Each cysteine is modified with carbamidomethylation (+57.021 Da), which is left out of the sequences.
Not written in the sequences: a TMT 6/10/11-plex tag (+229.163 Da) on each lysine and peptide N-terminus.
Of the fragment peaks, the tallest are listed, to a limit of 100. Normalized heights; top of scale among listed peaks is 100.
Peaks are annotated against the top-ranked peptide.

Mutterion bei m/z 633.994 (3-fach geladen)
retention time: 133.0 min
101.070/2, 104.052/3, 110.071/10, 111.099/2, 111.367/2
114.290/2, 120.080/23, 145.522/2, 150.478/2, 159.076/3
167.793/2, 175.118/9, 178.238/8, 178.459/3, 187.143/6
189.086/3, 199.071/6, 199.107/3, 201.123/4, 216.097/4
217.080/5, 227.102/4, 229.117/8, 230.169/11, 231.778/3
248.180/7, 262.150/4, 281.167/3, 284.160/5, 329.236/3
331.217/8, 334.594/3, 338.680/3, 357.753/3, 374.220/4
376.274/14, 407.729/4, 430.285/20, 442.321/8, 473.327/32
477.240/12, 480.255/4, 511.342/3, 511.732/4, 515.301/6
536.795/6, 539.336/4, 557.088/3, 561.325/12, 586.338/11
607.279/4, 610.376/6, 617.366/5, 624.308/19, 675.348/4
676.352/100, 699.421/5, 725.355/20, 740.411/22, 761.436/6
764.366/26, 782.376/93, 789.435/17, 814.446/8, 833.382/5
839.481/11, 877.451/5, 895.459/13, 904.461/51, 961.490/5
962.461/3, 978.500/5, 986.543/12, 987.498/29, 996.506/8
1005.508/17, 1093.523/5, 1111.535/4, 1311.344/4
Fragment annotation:
m/z 175.118: y1 +R
m/z 262.150: y2 +S
m/z 477.240: y4 +NT
m/z 624.308: y5 +F
m/z 725.355: y6 +T
m/z 782.376: y7 +G
m/z 895.459: y8 +L
m/z 996.506: y9 +T
m/z 1111.535: y10 +D
m/z 331.217: b1 +T
m/z 430.285: b2 +V
m/z 561.325: b3 +M
m/z 676.352: b4 +D
m/z 789.435: b5 +I
m/z 904.461: b6 +D
m/z 1005.508: b7 +T
m/z 607.279: y5-NH3
m/z 764.366: y7-H2O
m/z 877.451: y8-H2O
m/z 978.500: y9-H2O
m/z 1093.523: y10-H2O
m/z 987.498: b7-H2O
m/z 761.436: a5
m/z 159.076: int. GT
m/z 189.086: int. TS
m/z 199.071: int. DT-H2O
m/z 201.123: int. DI-CO
m/z 216.097: int. NT
m/z 217.080: int. DT
m/z 229.117: int. DI
m/z 104.052: M immonium
m/z 120.080: F immonium
m/z 230.169: tag ion
Peptide candidates:
#1 TVMDIDTLGTFNTSR 99%
Calculated mass: 1898.9611 Da
Explained intensity: 67%
Bond coverage: 13 of 14
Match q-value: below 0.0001
Protein: Peroxisomal 2,4-dienoyl-CoA reductase [(3E)-enoyl-CoA-producing] (DECR2, A0ABI7WMM6)
Protein positions: 132-146
Taxon: Felis catus
Order taken from the database: N12-T13

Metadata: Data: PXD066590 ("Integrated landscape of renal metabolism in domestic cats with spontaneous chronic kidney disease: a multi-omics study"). The sample was obtained from Felis catus. Conditions of this sample: material: kidney cortex. Protease used: trypsin. The spectra were recorded on Orbitrap Fusion Lumos.